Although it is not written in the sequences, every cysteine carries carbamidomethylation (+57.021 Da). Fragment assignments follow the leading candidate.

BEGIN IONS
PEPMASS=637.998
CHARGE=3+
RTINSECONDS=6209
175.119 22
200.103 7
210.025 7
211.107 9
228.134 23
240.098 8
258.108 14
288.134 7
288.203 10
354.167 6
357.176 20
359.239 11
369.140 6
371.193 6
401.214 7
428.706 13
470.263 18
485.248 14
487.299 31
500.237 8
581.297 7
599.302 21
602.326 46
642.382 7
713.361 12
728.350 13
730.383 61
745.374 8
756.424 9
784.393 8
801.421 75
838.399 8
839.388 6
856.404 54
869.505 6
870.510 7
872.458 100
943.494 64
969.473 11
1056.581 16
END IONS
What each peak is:
175.119 y(1) +R
288.203 y(2) +L
359.239 y(3) +A
487.299 y(4) +Q
602.326 y(5) +D
730.383 y(6) +Q
801.421 y(7) +A
401.214 y(7)++
872.458 y(8) +A
943.494 y(9) +A
1056.581 y(10) +L
228.134 b(2) +VQ
357.176 b(3) +E
470.263 b(4) +L
599.302 b(5) +E
728.350 b(6) +E
856.404 b(7) +Q
713.361 y(6)-NH3
784.393 y(7)-NH3
211.107 b(2)-NH3
581.297 b(5)-H2O
838.399 b(7)-H2O
200.103 int(AQ)
240.098 int(QE-H2O)
258.108 int(QE)
371.193 int(QEL)
500.237 int(QELE)
Sequence: VQELEEQLAAAQDQALR (very strong)
Modified residues: none | Calculated monoisotopic mass: 1910.9698 Da | Matched intensity: 86% | Bonds covered: 15 of 16 | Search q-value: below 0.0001 | Protein's organism: Pseudomonas aeruginosa | Residues whose order the peaks leave open: V1-Q2

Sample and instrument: Sample source (organism): Pseudomonas aeruginosa PAO1. Sample conditions: strain: PAO1; material: cell lysate; medium: iron-starvation medium. Enzyme: trypsin. What were the spectra measured on? Q Exactive.